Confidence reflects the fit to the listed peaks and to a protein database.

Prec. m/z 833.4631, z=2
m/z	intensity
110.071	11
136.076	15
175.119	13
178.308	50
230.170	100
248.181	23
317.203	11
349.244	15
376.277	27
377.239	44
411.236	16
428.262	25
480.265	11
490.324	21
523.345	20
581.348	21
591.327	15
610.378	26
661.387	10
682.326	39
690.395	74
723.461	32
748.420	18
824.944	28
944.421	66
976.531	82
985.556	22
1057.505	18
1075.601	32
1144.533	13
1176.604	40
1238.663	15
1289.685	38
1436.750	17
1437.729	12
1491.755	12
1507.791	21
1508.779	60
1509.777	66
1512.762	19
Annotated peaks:
m/z 175.119: y1
m/z 428.262: y4
m/z 591.327: y5
m/z 690.395: y6
m/z 1176.604: y11
m/z 1289.685: y12
m/z 377.239: b1
m/z 490.324: b2
m/z 661.387: b4
m/z 748.420: b5
m/z 976.531: b7
m/z 1075.601: b8
m/z 1238.663: b9
m/z 411.236: y4-NH3
m/z 349.244: a1
m/z 824.944: p-NH3++
m/z 136.076: imm. Y
m/z 230.170: whole tag
Ranked matches:
1. [TMT6plex]-FLGNSIDVYPVGR: 99%
Modifications: a TMT 6/10/11-plex tag on the N-terminus
Molecular formula: C74[13C]4H121N18[15N]O21
Cleavages seen: 8 of 12
Measured neutral mass: 1664.912 Da
Likely co-fragmented peptide: [TMT6plex]-SYSDFDISFK[TMT6plex] [z=2] - y1 376.277, b2 480.265, y2 523.345, y3 610.378, b4 682.326, y4 723.461, b6 944.421, y6 985.556, b7 1057.505, b8 1144.533

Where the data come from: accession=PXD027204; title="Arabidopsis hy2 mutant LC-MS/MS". Sampled organism(s): Arabidopsis thaliana. The sample: strain: Col-4; material: seedlings; genotype: wild type; medium: half-strength Murashige and Skoog, 1% sucrose, agar; fraction: 5. Proteins were proteolysed with trypsin. Fragmentation: HCD; instrument: Orbitrap Fusion Lumos.